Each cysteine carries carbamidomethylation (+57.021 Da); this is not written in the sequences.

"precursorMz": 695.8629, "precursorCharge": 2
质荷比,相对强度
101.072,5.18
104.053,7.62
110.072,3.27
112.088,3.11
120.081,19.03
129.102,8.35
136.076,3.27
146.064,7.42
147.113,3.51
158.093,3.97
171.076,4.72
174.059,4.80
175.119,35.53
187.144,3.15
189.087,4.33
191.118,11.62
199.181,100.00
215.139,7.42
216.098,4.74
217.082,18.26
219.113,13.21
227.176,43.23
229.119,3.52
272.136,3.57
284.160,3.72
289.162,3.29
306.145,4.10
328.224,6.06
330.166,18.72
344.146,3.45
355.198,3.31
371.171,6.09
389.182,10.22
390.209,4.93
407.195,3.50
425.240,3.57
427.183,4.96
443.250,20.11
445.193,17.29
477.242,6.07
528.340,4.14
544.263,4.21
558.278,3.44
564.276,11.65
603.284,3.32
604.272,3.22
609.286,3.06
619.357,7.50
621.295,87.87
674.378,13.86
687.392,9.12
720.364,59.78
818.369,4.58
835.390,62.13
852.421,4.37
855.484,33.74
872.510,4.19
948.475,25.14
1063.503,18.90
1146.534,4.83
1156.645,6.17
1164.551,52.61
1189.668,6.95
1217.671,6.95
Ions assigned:
m/z 175.119: y1 +R
m/z 289.162: y2 +N
m/z 390.209: y3 +T
m/z 477.242: y4 +S
m/z 564.276: y5 +S
m/z 621.295: y6 +G
m/z 720.364: y7 +V
m/z 835.390: y8 +D
m/z 948.475: y9 +L
m/z 1063.503: y10 +D
m/z 1164.551: y11 +T
m/z 227.176: b2 +LI
m/z 328.224: b3 +T
m/z 443.250: b4 +D
m/z 158.093: y1-NH3
m/z 272.136: y2-NH3
m/z 603.284: y6-H2O
m/z 604.272: y6-NH3
m/z 818.369: y8-NH3
m/z 1146.534: y11-H2O
m/z 425.240: b4-H2O
m/z 199.181: a2
m/z 171.076: int. ST-H2O
m/z 187.144: int. IT-CO
m/z 189.087: int. ST
m/z 215.139: int. IT
m/z 216.098: int. TN
m/z 217.082: int. TD
m/z 229.119: int. DL
m/z 330.166: int. ITD
m/z 344.146: int. DLD
m/z 445.193: int. TDLD
m/z 112.088: Imm-R-NH3
Rank 1: LITDLDVGSSTNR
Confidence: confident
Molecular formula: C57H99N17O23
Calculated monoisotopic mass: 1389.7100 Da
Precursor mass error: +0.9 ppm
Matched intensity: 74%
Backbone bonds with an ion: 11 of 12
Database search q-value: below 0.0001
Observed mass: 1389.711 Da

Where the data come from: The sample is from Dicentrarchus labrax. Recorded for this sample: material: liver; time: 85 days of feeding. Cleavage enzyme: trypsin. Instrument for these spectra: Q Exactive.